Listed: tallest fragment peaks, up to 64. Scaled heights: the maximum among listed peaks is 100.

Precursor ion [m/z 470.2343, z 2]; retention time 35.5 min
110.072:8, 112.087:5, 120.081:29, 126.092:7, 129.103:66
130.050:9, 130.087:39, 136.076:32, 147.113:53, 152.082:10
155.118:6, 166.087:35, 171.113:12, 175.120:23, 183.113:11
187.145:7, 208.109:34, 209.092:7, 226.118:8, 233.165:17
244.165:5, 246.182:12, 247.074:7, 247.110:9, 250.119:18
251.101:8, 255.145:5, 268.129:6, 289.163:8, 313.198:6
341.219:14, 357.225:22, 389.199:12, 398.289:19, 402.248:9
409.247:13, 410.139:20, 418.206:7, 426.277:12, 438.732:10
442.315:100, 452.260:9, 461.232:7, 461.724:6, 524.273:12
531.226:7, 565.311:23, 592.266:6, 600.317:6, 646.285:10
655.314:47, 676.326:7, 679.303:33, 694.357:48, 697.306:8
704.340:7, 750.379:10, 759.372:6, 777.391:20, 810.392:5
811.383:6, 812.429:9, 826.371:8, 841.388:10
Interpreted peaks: y1 = 147.113 | y2 = 246.182 | y3 = 409.247 | y4 = 524.273 | y5 = 655.314 | b4 = 531.226 | y1-H2O = 129.103 | y1-NH3 = 130.087 | b2-NH3 = 268.129 | p-H2O^2+ = 461.232 | p-NH3^2+ = 461.724 | internal-MDY = 410.139 | imm Y = 136.076
Candidate: (+42.01)-NKMDYVK (0.90)
Modified residues: acetylation on the N-terminus
Calculated monoisotopic mass: 938.4532 Da
Mass error: +1.0 ppm
Bond coverage: 5 of 6
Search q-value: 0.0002
Observed mass: 938.454 Da

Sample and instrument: Biological source: Bombyx mori. Experimental condition: material: whole animal; time: pupa, day 3 post-pupation; stage: pupa. The digest was prepared with trypsin. The spectra come from Orbitrap Exploris 480, and fragmentation was by HCD.